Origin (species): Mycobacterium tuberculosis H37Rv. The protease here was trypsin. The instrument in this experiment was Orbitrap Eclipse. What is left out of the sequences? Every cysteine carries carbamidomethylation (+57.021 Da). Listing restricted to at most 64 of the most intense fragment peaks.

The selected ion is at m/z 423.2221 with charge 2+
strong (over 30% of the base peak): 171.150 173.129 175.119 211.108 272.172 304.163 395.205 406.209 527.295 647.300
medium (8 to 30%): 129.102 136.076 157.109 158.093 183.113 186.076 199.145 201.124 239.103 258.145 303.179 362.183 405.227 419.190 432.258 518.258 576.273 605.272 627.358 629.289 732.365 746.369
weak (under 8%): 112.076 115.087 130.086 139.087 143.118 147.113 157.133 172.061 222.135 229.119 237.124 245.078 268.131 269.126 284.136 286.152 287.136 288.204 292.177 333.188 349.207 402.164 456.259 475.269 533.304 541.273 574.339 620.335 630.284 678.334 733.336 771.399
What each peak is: 157.109: y_1-H2O, 158.093: y_1-NH3, 171.150: a_2, 175.119: y_1, 199.145: b_2, 286.152: y_2-H2O, 287.136: y_2-NH3, 304.163: y_2, 402.164: y_3-NH3, 419.190: y_3, 518.258: y_4, 629.289: y_5-H2O, 647.300: y_5, 746.369: y_6
Likeliest peptide: VVEVDER - 99%
Modified residues: none
Elemental formula: C35H60N10O14
Calculated mass: 844.4290 Da
Share of listed intensity explained: 40%
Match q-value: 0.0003
Measured neutral mass: 844.430 Da
Stretches of unproven order: none